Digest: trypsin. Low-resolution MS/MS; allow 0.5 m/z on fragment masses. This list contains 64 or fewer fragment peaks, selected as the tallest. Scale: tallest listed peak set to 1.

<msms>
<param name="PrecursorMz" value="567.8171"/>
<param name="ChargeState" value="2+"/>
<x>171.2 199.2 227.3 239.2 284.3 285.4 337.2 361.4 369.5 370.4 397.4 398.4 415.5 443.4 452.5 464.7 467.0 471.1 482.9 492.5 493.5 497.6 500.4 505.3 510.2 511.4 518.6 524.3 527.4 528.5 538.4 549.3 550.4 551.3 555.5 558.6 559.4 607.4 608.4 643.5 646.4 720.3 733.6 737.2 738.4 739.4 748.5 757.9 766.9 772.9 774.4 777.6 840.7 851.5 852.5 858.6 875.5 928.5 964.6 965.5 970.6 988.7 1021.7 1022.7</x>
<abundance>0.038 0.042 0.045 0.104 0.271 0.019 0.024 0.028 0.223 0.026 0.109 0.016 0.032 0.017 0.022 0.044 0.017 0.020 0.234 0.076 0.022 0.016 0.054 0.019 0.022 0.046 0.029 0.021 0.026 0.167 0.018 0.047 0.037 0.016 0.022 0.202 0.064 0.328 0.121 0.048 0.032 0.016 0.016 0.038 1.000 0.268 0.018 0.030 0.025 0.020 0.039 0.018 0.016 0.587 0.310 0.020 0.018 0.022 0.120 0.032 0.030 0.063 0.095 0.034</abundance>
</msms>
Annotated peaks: b2 at 171.2, b3 at 284.3, y3 at 361.4, a4 at 369.5, b4 at 397.4, b4 iso1 at 398.4, y8++ at 482.9, y4 at 492.5, y4 iso1 at 493.5, b5 at 528.5, y5 at 607.4, y5 iso1 at 608.4, b6 at 643.5, y6 at 738.4, y6 iso1 at 739.4, b7 at 774.4, y7 at 851.5, y7 iso1 at 852.5, b8 at 875.5, y8 at 964.6, y8 iso1 at 965.5, b9-H2O at 970.6, b9 at 988.7, y9 at 1021.7, y9 iso1 at 1022.7
Best hit: LGLLMDMTLK
Confidence in the match: near certain, 99%
Mods: none; Calculated mass: 1133.6188 Da; Matched intensity: 76%; Observed mass: 1133.620 Da